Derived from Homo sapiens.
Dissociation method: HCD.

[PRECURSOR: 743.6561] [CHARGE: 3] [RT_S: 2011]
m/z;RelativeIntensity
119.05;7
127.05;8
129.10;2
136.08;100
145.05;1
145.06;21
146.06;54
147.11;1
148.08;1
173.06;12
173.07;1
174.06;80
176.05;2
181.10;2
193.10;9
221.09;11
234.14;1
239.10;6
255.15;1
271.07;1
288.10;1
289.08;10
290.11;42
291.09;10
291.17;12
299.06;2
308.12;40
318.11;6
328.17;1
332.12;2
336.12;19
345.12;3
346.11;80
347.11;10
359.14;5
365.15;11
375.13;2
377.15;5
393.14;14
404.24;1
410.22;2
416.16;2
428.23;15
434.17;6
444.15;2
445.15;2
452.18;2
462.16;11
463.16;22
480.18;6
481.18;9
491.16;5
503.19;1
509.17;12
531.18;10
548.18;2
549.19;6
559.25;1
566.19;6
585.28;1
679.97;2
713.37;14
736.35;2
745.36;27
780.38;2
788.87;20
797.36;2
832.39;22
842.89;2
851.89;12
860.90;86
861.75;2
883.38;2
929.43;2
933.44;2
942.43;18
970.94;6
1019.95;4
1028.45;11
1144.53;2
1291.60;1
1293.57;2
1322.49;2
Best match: [+43.0058]-MNGYGSSPTFSQTDREHGSK (0.99)
PTMs: carbamylation on the N-terminus; Elemental formula: C91H137N29O35S; Backbone bonds with an ion: 14 of 19; Protein match: Epidermal growth factor receptor kinase substrate 8 (EPS8, Q12929); Species: Homo sapiens; Order not shown by the fragments: M1-N2, P8-T9, S11-Q12, T13-D14, R15-E16
Matched peaks: 147.11 is y1; 234.14 is y2; 291.17 is y3; 428.23 is y4; 713.37 is y6; 929.43 is y8; 1144.53 is y10; 1291.60 is y11; 745.36 is y13++; 788.87 is y14++; 832.39 is y15++; 860.90 is y16++; 942.43 is y17++; 970.94 is y18++; 509.17 is b4; 566.19 is b5; 129.10 is y1-H2O; 410.22 is y4-H2O; 736.35 is y13-H2O++; 851.89 is y16-H2O++; 933.44 is y17-H2O++; 548.18 is b5-H2O; 290.11 is internal YGS-H2O; 308.12 is internal YGS; 365.15 is internal GYGS; 136.08 is imm Y